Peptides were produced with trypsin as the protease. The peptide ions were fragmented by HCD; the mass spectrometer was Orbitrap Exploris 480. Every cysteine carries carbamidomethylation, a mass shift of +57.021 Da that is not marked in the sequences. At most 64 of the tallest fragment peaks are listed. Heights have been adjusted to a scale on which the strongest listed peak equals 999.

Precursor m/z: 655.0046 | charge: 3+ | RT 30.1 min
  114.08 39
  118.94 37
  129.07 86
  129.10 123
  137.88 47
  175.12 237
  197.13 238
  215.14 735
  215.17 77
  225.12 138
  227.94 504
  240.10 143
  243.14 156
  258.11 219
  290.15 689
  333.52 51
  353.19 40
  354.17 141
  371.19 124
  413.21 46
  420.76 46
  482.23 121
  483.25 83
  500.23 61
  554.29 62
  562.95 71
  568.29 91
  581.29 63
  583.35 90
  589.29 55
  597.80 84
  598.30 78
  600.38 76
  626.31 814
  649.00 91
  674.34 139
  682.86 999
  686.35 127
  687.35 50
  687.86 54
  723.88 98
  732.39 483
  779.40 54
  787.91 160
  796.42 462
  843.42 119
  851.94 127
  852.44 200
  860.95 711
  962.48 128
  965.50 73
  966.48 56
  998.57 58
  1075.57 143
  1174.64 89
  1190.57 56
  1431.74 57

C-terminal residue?
Arginine (R)

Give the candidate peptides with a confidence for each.
1. EIEQVIGSHRQPALDDR | 0.99

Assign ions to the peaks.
[(175.12, "y1"), (290.15, "y2"), (589.29, "y5"), (686.35, "y6"), (554.29, "y9²⁺"), (597.80, "y10²⁺"), (626.31, "y11²⁺"), (682.86, "y12²⁺"), (732.39, "y13²⁺"), (796.42, "y14²⁺"), (860.95, "y15²⁺"), (243.14, "b2"), (500.23, "b4"), (687.86, "b12²⁺"), (674.34, "y12-NH3²⁺"), (723.88, "y13-NH3²⁺"), (787.91, "y14-NH3²⁺"), (851.94, "y15-H2O²⁺"), (852.44, "y15-NH3²⁺"), (225.12, "b2-H2O"), (354.17, "b3-H2O"), (482.23, "b4-H2O"), (581.29, "b5-H2O"), (215.14, "a2"), (649.00, "prec-H2O³⁺"), (240.10, "internal-EQ-H2O"), (258.11, "internal-EQ"), (371.19, "internal-IEQ")]

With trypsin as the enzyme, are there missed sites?
The peptide has 1, after R10.